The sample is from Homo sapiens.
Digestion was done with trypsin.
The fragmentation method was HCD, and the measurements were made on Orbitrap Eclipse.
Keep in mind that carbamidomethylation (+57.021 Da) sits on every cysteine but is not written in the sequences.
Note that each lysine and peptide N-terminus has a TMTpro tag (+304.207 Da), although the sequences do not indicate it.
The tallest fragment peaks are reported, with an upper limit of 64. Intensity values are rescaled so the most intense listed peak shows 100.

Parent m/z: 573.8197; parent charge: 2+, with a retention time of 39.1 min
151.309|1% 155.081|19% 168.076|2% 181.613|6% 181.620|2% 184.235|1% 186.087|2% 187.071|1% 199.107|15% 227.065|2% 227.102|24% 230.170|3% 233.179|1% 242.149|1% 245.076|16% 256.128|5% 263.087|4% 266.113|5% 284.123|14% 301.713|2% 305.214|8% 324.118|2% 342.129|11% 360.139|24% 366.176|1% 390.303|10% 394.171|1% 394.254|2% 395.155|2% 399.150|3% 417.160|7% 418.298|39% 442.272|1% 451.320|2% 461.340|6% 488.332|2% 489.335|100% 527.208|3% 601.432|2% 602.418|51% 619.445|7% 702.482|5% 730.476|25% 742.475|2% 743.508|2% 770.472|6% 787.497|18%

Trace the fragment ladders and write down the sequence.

The precursor appears at m/z 573.8197 with charge 2+; its neutral mass is 1145.625 Da.

y series (read from the C-terminus; start 19.018, water plus a proton):
y2 263.087: +244.069 = a gap consistent with D + E, or M(+15.99) + P
y3 360.139: +97.052 = P
y4 417.160: +57.021 = G
End of the y ladder to MH+: 729.47 = an unread stretch

b series, read from the N-terminus, beginning at a proton (1.007):
b1 418.298: +417.291 = L/I with the terminal +304.21
b2 489.335: +71.037 = A
b3 602.418: +113.083 = L/I
b4 730.476: +128.058 = Q
b5 787.497: +57.021 = G
Final b -> MH+ less water: 341.12 = an unread stretch

Together the steps give LALQGP[gap 244.069], with each open stretch written as its mass. Each L may be isoleucine.

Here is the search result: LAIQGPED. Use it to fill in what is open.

ED weighs 244.070, for the gap of 244.069.
The peptide's calculated mass is 1145.625 Da.

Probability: 99%
Labelled peaks: {"155.081": "internal GP", "186.087": "internal QG", "199.107": "internal PE-28", "227.102": "internal PE", "242.149": "internal IQ", "245.076": "y2-18", "263.087": "y2", "266.113": "internal GPE-18", "284.123": "internal GPE", "305.214": "cleaved tag", "342.129": "y3-18", "360.139": "y3", "390.303": "a1", "399.150": "y4-18", "417.160": "y4", "418.298": "b1", "461.340": "a2", "489.335": "b2", "527.208": "y5-18", "602.418": "b3", "702.482": "a4", "730.476": "b4", "770.472": "b5-17", "787.497": "b5"}